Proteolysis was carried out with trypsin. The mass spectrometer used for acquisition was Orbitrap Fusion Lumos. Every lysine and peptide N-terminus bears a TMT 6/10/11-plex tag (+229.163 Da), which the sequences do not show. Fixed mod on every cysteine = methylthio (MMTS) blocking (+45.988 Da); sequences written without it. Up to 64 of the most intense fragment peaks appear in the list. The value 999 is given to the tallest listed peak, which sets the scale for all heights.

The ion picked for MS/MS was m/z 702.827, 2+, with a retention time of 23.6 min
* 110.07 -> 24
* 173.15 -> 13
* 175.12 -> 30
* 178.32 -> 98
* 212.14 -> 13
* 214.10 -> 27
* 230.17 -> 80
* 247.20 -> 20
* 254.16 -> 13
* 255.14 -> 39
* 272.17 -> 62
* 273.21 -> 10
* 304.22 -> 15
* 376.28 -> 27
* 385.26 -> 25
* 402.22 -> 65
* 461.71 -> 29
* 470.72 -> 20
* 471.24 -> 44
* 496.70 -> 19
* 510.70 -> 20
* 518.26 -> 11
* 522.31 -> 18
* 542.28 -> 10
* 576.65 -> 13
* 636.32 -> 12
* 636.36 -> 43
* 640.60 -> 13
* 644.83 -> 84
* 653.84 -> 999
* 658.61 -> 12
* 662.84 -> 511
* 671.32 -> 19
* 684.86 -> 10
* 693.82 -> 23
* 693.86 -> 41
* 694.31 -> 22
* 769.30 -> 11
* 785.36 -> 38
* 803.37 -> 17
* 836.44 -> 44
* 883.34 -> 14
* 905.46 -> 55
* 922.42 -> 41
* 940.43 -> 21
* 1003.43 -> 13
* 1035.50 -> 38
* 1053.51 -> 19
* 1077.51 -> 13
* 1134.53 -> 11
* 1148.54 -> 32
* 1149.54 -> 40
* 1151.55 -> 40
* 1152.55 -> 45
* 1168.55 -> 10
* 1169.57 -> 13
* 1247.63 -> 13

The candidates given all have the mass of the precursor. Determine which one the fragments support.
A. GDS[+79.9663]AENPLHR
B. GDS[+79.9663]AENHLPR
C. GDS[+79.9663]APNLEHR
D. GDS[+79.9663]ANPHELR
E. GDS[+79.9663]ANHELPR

GDS[+79.9663]AENHLPR, option B.

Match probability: 0.99
Peaks accounted for:
653.84 precursor-H3PO4²⁺
230.17 tag ion
402.22 b2
272.17 y2
905.46 y8-H3PO4
471.24 b3-H3PO4
836.44 y7
636.36 y5
922.42 b7-H3PO4
255.14 y2-NH3
785.36 b6-H3PO4
1035.50 b8-H3PO4
175.12 y1
461.71 b7-H3PO4²⁺
385.26 y3
110.07 imm. H
693.82 precursor-H2O²⁺
694.31 precursor-NH3²⁺
510.70 b7²⁺
671.32 b5-H3PO4
522.31 y4
883.34 b6
1003.43 y8
254.16 y2-H2O
518.26 b8-H3PO4²⁺
769.30 b5
542.28 b4-H3PO4